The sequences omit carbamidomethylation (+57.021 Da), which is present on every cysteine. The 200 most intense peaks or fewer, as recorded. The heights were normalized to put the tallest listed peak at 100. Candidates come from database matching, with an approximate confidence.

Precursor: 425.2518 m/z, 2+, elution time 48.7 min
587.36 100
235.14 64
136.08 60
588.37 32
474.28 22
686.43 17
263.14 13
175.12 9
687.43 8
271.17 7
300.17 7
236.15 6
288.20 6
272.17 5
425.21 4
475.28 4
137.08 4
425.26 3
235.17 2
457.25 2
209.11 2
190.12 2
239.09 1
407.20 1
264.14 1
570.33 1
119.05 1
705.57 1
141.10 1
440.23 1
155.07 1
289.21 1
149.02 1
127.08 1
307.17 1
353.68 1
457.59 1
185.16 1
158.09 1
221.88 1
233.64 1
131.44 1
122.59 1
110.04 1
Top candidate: YVLWIR 99%
Modifications: none; Error: -2.1 ppm; Matched intensity: 92%; Backbone bonds with an ion: 5 of 5; Protein: Kallikrein-13 (KLK13, Q9UKR3); Taxon: Homo sapiens; Measured neutral mass: 848.489 Da; Residues the ladder does not order: none
What each peak is:
175.12,y1
288.20,y2
474.28,y3
587.36,y4
686.43,y5
263.14,b2
158.09,y1-NH3
271.17,y2-NH3
457.25,y3-NH3
570.33,y4-NH3
235.14,a2
272.17,internal LW-CO
300.17,internal LW
136.08,immonium Y
137.08,immonium Y 13C
236.15,a2 13C
264.14,b2 13C
475.28,y3 13C
588.37,y4 13C
687.43,y5 13C

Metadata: The sample was obtained from Homo sapiens. Digestion was done with trypsin. Acquired with HCD fragmentation.